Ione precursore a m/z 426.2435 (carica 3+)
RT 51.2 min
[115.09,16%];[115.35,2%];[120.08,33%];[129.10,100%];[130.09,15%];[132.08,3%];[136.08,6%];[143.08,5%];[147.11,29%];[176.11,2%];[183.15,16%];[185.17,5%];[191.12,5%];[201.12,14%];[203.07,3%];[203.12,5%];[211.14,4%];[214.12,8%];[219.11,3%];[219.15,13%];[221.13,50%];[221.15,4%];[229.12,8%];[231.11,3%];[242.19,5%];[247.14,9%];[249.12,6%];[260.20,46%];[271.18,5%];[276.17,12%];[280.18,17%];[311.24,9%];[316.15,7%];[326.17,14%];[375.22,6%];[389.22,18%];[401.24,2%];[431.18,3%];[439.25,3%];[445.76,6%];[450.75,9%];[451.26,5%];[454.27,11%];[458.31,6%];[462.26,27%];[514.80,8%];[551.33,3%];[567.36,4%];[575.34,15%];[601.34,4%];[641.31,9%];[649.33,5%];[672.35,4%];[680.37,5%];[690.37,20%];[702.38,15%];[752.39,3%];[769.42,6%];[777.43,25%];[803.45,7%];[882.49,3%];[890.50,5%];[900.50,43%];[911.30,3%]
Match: TFKPIDLSDLK
Match confidence: confident
PTMs: none
Chemical formula: C59H97N13O18
Explained intensity: 70%
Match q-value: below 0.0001
Order not fixed by the main ion series: T1-F2
Matched peaks: {"120.08": "imm(F)", "129.10": "y1-H2O", "130.09": "y1-NH3", "147.11": "y1", "183.15": "int PI-CO", "201.12": "int LS", "203.07": "int SD", "211.14": "int PI", "221.13": "a2", "229.12": "int ID", "231.11": "b2-H2O", "242.19": "y2-H2O", "249.12": "b2", "260.20": "y2", "276.17": "int FK", "316.15": "int DLS", "326.17": "int PID", "375.22": "y3", "431.18": "int DLSD", "439.25": "int PIDL", "450.75": "y8++", "462.26": "y4", "514.80": "y9++", "575.34": "y5", "641.31": "int PIDLSD", "672.35": "y6-H2O", "690.37": "y6", "702.38": "b6", "803.45": "y7", "882.49": "y8-H2O", "900.50": "y8"}
Probable second peptide in the scan: AAFVLPEFTRK (3+, m/z 426.91): b2 143.08, b4 389.22, y4 551.33, y5 680.37, y6 777.43

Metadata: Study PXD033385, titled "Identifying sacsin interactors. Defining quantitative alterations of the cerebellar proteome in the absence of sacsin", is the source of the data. The study covers Homo sapiens and Mus musculus. Sample conditions: strain: C57BL/6; material: cerebellum; genotype: wild type; extract: whole tissue lysate (8 M urea); method: Orbitrap Exploris 480. Enzyme used for proteolysis: trypsin. Method used for fragmentation: HCD.